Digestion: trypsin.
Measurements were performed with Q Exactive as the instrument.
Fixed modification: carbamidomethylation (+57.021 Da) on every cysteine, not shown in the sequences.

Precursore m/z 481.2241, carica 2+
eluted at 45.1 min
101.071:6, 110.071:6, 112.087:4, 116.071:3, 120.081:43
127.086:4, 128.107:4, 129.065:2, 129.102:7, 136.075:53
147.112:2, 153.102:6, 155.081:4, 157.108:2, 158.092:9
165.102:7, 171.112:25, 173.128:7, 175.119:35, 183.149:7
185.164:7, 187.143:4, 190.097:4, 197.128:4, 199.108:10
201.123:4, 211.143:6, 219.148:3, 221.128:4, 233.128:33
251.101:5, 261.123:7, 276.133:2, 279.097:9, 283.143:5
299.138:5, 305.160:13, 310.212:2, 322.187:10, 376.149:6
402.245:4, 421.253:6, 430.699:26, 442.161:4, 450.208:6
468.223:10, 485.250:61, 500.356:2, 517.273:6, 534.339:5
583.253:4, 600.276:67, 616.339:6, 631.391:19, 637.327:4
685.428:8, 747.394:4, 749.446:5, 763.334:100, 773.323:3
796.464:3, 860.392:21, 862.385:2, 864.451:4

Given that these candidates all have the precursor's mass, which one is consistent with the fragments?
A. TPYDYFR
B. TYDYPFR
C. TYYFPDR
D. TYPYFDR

Answer: A (TPYDYFR). A count of matched b and y ions gives 8 for A, 4 for B, 3 for C and 4 for D.

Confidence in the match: confident, 99%
Assigned peaks: 175.119 -> y1, 322.187 -> y2, 485.250 -> y3, 600.276 -> y4, 763.334 -> y5, 860.392 -> y6, 430.699 -> y6²⁺, 199.108 -> b2, 157.108 -> y1-H2O, 158.092 -> y1-NH3, 305.160 -> y2-NH3, 468.223 -> y3-NH3, 583.253 -> y4-NH3, 171.112 -> a2, 233.128 -> int. PY-CO, 251.101 -> int. YD-CO, 261.123 -> int. PY, 279.097 -> int. YD, 376.149 -> int. PYD, 442.161 -> int. YDY, 112.087 -> immonium R-NH3, 120.081 -> immonium F, 136.075 -> immonium Y